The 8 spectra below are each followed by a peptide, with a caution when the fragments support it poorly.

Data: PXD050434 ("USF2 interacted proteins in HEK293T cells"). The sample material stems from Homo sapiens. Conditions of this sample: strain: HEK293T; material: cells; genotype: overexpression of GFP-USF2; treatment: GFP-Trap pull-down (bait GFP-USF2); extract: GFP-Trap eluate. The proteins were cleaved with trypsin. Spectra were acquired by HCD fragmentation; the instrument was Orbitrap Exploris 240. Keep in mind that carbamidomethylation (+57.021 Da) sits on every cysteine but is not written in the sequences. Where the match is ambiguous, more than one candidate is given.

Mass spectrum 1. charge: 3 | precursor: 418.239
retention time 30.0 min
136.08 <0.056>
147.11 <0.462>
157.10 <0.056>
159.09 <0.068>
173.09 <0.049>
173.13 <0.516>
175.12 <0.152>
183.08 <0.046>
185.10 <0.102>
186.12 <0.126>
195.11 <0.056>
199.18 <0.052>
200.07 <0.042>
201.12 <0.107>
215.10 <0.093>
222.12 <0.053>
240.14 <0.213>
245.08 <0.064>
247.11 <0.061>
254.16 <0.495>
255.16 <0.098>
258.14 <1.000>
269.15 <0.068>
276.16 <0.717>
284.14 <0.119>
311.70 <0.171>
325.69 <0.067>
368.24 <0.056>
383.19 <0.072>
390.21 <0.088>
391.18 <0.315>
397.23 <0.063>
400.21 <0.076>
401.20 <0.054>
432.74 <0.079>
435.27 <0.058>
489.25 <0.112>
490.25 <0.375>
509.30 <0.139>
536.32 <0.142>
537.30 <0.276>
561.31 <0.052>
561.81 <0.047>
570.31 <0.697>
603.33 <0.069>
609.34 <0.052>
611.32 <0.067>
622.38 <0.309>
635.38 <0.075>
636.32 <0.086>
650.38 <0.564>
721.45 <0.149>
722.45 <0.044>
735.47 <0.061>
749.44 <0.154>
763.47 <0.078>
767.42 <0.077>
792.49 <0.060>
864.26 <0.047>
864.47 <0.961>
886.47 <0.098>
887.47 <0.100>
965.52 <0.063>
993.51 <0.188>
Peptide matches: {"LPRPWIVDEK": 0.99}
Calculated mass: 1251.6976 Da | Share of listed intensity explained: 59% | Neutral mass: 1251.695 Da
Fragment ions: y1+ at 147.11 | immonium W at 159.09 | b3-H2O++ at 175.12 | int(VD) at 215.10 | int(DE) at 245.08 | int(PR) at 254.16 | y2-H2O+ at 258.14 | y2+ at 276.16 | int(PW) at 284.14 | b5++ at 325.69 | y3+ at 391.18 | int(PWI) at 397.23 | y4+ at 490.25 | int(PRPW) at 537.30 | y9-H2O++ at 561.31 | y9-NH3++ at 561.81 | y9++ at 570.31 | y5+ at 603.33 | int(PWIVD) at 611.32 | a5+ at 622.38 | b5+ at 650.38 | a6+ at 735.47 | int(PRPWIV) at 749.44 | b6+ at 763.47 | y7+ at 886.47 | y7+ isotope at 887.47

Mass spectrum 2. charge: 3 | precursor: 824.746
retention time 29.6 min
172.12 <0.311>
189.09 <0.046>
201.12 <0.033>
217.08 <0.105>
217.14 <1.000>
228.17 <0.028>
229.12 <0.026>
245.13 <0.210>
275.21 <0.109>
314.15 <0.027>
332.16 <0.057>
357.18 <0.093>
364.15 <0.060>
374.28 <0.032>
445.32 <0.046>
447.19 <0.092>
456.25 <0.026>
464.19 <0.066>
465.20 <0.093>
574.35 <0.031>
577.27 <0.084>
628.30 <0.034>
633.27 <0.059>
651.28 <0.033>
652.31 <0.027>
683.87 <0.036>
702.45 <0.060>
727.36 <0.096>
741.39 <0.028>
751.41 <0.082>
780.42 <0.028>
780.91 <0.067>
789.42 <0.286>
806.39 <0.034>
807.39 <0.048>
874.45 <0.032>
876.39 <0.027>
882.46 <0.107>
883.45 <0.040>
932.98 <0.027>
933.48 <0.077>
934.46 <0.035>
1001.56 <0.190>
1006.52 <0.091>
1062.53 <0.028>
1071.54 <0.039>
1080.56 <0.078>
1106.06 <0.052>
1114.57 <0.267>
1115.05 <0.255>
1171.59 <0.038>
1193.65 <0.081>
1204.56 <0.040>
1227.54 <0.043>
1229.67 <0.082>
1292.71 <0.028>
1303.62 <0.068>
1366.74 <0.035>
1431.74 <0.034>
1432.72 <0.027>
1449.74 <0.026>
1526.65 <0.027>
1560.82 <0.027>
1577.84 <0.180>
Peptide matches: {"MISEFTWPNHDLPSDKEAVKK": 0.99}
Calculated mass: 2471.2155 Da | Share of listed intensity explained: 66% | Neutral mass: 2471.216 Da
Fragment ions: int(SE-CO) at 189.09 | int(IS) at 201.12 | int(SE) at 217.08 | a2+ at 217.14 | int(VK) at 228.17 | int(DL) at 229.12 | b2+ at 245.13 | y2+ at 275.21 | b3-H2O+ at 314.15 | b3+ at 332.16 | int(SEF) at 364.15 | y3+ at 374.28 | y4+ at 445.32 | int(PNHD) at 464.19 | int(SEFT) at 465.20 | y5+ at 574.35 | int(PNHDL) at 577.27 | int(PSDKEA) at 628.30 | y12++ at 683.87 | y6+ at 702.45 | y14-H2O++ at 780.42 | y14-NH3++ at 780.91 | y14++ at 789.42 | y15++ at 882.46 | y16++ at 932.98 | y9+ at 1001.56 | y17++ at 1006.52 | y18-NH3++ at 1062.53 | y19-NH3++ at 1106.06 | y19++ at 1114.57 | y11+ at 1229.67 | y12+ at 1366.74 | y14-NH3+ at 1560.82 | y14+ at 1577.84

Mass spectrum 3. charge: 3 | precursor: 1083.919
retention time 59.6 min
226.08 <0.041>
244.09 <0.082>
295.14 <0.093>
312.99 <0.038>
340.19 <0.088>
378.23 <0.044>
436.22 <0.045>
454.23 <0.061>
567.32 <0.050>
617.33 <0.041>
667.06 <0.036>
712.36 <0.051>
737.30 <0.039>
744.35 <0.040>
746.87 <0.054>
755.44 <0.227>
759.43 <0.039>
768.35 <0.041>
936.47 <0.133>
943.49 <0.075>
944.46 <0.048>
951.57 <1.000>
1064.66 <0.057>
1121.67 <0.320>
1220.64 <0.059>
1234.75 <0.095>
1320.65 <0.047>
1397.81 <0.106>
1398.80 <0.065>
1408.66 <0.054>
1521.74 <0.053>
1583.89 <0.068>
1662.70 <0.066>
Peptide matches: {"ENPIENISLDYHQLSVYLGIPVPEIIQR": 0.90}
Calculated mass: 3248.7081 Da | Share of listed intensity explained: 69% | Neutral mass: 3248.735 Da
Fragment ions: b2-H2O+ at 226.08 | b2+ at 244.09 | int(PIE) at 340.19 | y6++ at 378.23 | b4-H2O+ at 436.22 | b4+ at 454.23 | y6+ at 755.44 | b13-H2O++ at 768.35 | y8+ at 951.57 | y9+ at 1064.66 | y10+ at 1121.67 | y11+ at 1234.75 | y12+ at 1397.81 | b12-NH3+ at 1408.66 | y14+ at 1583.89

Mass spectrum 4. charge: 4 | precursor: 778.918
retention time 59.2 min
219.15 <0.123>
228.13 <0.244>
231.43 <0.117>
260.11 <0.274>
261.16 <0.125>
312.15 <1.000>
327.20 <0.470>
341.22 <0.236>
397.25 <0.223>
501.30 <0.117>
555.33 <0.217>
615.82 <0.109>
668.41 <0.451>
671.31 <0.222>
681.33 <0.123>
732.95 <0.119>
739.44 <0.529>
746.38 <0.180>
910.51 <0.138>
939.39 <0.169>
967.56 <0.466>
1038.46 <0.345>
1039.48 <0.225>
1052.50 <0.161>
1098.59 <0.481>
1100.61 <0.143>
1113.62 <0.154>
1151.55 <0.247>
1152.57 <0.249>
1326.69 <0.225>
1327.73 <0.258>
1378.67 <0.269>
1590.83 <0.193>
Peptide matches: {"VLNLLWNLAHSDDVPVDIMDLALSAHIK": 0.90}
Calculated mass: 3111.6427 Da | Share of listed intensity explained: 57% | Neutral mass: 3111.643 Da
Fragment ions: int(DVP) at 312.15 | b3+ at 327.20 | int(LNL) at 341.22 | y3+ at 397.25 | y5+ at 555.33 | y6+ at 668.41 | int(PVDIMD) at 671.31 | b6+ at 739.44 | b13++ at 746.38 | y9+ at 967.56 | y10+ at 1098.59 | y12+ at 1326.69 | b14+ at 1590.83

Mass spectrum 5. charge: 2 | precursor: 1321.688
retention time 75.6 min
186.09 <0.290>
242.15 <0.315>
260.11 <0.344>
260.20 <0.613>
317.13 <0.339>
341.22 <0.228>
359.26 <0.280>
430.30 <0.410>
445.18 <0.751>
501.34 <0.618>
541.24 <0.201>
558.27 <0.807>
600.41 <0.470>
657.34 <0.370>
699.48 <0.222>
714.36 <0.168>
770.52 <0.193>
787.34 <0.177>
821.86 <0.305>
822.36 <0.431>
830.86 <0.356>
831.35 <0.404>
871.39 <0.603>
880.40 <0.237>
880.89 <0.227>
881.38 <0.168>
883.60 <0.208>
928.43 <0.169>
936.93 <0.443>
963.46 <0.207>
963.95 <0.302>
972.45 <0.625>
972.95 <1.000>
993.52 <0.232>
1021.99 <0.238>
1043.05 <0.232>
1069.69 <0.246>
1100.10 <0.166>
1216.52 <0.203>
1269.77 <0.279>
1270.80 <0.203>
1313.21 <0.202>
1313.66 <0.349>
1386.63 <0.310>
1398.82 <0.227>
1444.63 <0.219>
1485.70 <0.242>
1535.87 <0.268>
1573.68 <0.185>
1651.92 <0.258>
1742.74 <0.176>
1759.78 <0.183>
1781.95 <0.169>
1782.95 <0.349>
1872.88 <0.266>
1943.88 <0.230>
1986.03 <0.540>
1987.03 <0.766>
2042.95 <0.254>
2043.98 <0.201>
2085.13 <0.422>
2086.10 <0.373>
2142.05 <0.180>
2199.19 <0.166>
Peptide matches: {"NAMQIVGFMDHEAESVLAVVAAVLK": 0.99}
Calculated mass: 2641.3608 Da | Share of listed intensity explained: 85% | Neutral mass: 2641.361 Da
Fragment ions: b2+ at 186.09 | int(QI) at 242.15 | int(MQ) at 260.11 | y2+ at 260.20 | b3+ at 317.13 | int(QIV) at 341.22 | y3+ at 359.26 | y4+ at 430.30 | b4+ at 445.18 | y5+ at 501.34 | b5-NH3+ at 541.24 | b5+ at 558.27 | y6+ at 600.41 | b6+ at 657.34 | y7+ at 699.48 | b7+ at 714.36 | y8+ at 770.52 | b14++ at 787.34 | b15-H2O++ at 821.86 | b15-NH3++ at 822.36 | b15++ at 830.86 | b15++ isotope at 831.35 | b16-H2O++ at 871.39 | b16++ at 880.40 | y9+ at 883.60 | b17-NH3++ at 928.43 | b17++ at 936.93 | b18-H2O++ at 963.46 | b18-NH3++ at 963.95 | b18++ at 972.45 | b18++ isotope at 972.95 | y19++ at 993.52 | b19++ at 1021.99 | y20++ at 1043.05 | y11+ at 1069.69 | y13+ at 1269.77 | y14+ at 1398.82 | b13+ at 1444.63 | y15+ at 1535.87 | b14+ at 1573.68 | b16-NH3+ at 1742.74 | b16+ at 1759.78 | y17+ at 1781.95 | y17+ isotope at 1782.95 | b17+ at 1872.88 | b18+ at 1943.88 | y19+ at 1986.03 | y19+ isotope at 1987.03 | b19+ at 2042.95 | y20+ at 2085.13 | b20+ at 2142.05

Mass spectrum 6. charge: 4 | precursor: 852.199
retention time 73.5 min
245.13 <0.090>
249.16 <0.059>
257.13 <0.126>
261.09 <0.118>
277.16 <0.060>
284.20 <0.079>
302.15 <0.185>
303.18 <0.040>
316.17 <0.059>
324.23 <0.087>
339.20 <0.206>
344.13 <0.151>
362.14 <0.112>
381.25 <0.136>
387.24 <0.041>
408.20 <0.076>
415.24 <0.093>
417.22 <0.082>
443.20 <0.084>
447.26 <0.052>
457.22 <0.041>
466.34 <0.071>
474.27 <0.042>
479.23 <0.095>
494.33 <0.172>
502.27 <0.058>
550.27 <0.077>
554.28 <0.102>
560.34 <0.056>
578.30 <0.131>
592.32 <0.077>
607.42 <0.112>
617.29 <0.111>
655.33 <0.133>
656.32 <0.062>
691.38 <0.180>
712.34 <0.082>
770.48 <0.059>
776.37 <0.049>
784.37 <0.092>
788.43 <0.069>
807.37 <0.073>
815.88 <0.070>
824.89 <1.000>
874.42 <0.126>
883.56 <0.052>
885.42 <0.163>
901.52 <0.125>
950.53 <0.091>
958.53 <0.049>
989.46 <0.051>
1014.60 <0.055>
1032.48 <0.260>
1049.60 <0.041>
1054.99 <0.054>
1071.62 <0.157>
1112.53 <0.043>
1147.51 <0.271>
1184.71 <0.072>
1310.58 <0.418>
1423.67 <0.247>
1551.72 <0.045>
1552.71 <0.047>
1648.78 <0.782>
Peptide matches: {"VAMLYLPLIGIIMETVPQLYDFTETHNQR": 0.99}
Calculated mass: 3404.7513 Da | Share of listed intensity explained: 86% | Neutral mass: 3404.767 Da
Fragment ions: int(ML) at 245.13 | int(LY-CO) at 249.16 | int(ME) at 261.09 | int(LY) at 277.16 | int(LIG) at 284.20 | b3+ at 302.15 | y2+ at 303.18 | int(AML) at 316.17 | int(LPL) at 324.23 | int(PQL) at 339.20 | int(MET-H2O) at 344.13 | int(MET) at 362.14 | int(PLIG) at 381.25 | a4+ at 387.24 | int(MLY) at 408.20 | b4+ at 415.24 | y3+ at 417.22 | int(AMLY) at 479.23 | int(PLIGI) at 494.33 | y13+++ at 550.27 | y4+ at 554.28 | b5+ at 578.30 | int(PLIGII) at 607.42 | int(PQLYD) at 617.29 | y5+ at 655.33 | b6+ at 691.38 | y11++ at 712.34 | y12++ at 776.37 | y6+ at 784.37 | b7+ at 788.43 | y13-H2O++ at 815.88 | y13++ at 824.89 | y14++ at 874.42 | y7+ at 885.42 | b8+ at 901.52 | y16++ at 989.46 | b9+ at 1014.60 | y8+ at 1032.48 | y17++ at 1054.99 | b10+ at 1071.62 | y9+ at 1147.51 | b11+ at 1184.71 | y10+ at 1310.58 | y11+ at 1423.67 | y12+ at 1551.72 | y13+ at 1648.78

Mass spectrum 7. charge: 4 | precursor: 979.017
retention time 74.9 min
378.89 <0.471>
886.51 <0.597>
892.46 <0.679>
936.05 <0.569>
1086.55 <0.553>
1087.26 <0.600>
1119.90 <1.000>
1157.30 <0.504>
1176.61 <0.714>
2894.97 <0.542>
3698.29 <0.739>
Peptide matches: {"NAMQIVGFMDHEAESVLAVVAAVLKLGNIEFKPESR": 0.60, "other": 0.40}
Neutral mass: 3912.039 Da
Fragment ions: y16++ at 886.51 | y7+ at 892.46 | y17++ at 936.05 | y10+ at 1176.61

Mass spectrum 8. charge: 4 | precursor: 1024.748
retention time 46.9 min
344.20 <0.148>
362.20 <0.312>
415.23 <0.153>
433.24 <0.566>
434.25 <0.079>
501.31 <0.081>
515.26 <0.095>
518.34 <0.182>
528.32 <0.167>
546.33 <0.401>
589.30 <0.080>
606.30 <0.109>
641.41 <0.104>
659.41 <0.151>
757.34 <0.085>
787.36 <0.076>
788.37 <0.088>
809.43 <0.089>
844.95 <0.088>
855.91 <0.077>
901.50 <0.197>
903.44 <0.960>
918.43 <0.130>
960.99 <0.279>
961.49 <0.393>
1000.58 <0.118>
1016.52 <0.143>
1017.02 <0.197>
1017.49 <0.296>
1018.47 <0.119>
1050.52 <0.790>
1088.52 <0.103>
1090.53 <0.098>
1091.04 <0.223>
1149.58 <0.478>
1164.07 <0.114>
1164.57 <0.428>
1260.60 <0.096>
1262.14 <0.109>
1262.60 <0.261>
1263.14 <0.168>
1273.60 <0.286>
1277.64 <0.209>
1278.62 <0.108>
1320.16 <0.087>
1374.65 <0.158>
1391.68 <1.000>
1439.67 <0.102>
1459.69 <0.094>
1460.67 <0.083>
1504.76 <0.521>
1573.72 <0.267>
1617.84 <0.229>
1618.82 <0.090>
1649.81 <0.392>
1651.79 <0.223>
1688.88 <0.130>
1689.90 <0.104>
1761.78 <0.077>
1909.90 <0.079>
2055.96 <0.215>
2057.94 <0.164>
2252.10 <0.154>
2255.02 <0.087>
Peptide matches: {"YINFEHNVAGQWNPVFMQPLPEEEIVIRDDQDPR": 0.90}
Calculated mass: 4094.9585 Da | Share of listed intensity explained: 34% | Neutral mass: 4094.963 Da
Fragment ions: int(PVF) at 344.20 | y4+ at 515.26 | b13++ at 787.36 | y14++ at 855.91 | y15-H2O++ at 903.44 | b7+ at 918.43 | y16++ at 960.99 | y16++ isotope at 961.49 | y17-NH3++ at 1016.52 | y17-NH3++ isotope at 1017.02 | b8+ at 1017.49 | b9+ at 1088.52 | y18++ at 1090.53 | y18++ isotope at 1091.04 | y19++ at 1164.07 | y21++ at 1262.14 | b11+ at 1273.60 | b12+ at 1459.69 | y25++ at 1504.76 | b13+ at 1573.72 | b19-H2O+ at 2255.02